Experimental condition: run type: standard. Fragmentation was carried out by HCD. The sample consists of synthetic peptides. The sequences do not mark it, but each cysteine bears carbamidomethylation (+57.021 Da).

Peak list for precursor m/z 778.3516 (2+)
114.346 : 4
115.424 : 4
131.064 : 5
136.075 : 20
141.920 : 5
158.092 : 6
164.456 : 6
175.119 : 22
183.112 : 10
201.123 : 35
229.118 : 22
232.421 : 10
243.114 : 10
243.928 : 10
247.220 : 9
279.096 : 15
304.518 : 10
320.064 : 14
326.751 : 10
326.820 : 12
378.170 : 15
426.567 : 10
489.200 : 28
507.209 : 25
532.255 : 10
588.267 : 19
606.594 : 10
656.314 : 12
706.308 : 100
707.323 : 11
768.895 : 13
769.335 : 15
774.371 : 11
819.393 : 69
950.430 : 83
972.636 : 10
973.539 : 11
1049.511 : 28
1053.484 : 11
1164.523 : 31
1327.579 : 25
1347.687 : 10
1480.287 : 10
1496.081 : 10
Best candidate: EVYDVMLGCWQR
How sure: near certain
Molecular formula: C68H102N18O20S2
Precursor mass error: -4.7 ppm
Backbone bonds with an ion: 7 of 11
Precursor neutral mass: 1554.689 Da
Annotated peaks: y1 = 175.119 | y5 = 706.308 | y6 = 819.393 | y7 = 950.430 | y8 = 1049.511 | y9 = 1164.523 | y10 = 1327.579 | b2 = 229.118 | b4 = 507.209 | y1-NH3 = 158.092 | b4-H2O = 489.200 | b5-H2O = 588.267 | a2 = 201.123 | internal-YD = 279.096 | immonium Y = 136.075